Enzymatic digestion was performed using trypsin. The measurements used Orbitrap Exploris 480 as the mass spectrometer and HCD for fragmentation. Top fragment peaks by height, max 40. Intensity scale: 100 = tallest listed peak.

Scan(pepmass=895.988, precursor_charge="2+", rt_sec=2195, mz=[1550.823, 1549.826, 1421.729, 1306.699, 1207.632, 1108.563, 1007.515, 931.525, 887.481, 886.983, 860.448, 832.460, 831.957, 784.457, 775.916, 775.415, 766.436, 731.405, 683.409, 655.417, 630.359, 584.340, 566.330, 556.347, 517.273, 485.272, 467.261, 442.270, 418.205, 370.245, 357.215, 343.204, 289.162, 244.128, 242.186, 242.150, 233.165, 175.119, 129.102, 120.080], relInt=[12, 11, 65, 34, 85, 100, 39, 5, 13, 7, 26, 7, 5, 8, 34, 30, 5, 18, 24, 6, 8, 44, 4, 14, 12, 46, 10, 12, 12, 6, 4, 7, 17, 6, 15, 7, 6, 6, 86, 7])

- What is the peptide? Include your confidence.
  GAIKDVVTFETLVENR, almost certain

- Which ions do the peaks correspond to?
  175.119 -> y1 +R, 289.162 -> y2 +N, 418.205 -> y3 +E, 517.273 -> y4 +V, 630.359 -> y5 +L, 731.405 -> y6 +T, 860.448 -> y7 +E, 1007.515 -> y8 +F, 1108.563 -> y9 +T, 1207.632 -> y10 +V, 1306.699 -> y11 +V, 1421.729 -> y12 +D, 1549.826 -> y13 +K, 775.415 -> y13^2, 831.957 -> y14^2 +I, 242.150 -> b3 +GAI, 370.245 -> b4 +K, 485.272 -> b5 +D, 584.340 -> b6 +V, 683.409 -> b7 +V, 784.457 -> b8 +T, 931.525 -> b9 +F, 467.261 -> b5-H2O, 566.330 -> b6-H2O, 556.347 -> a6, 655.417 -> a7, 886.983 -> precursor-H2O^2, 887.481 -> precursor-NH3^2, 242.186 -> internal IK, 244.128 -> internal KD, 357.215 -> internal IKD, 442.270 -> internal KDVV, 120.080 -> immonium F, 775.916 -> y13^2 isotope, 832.460 -> y14^2 isotope, 1550.823 -> y13 isotope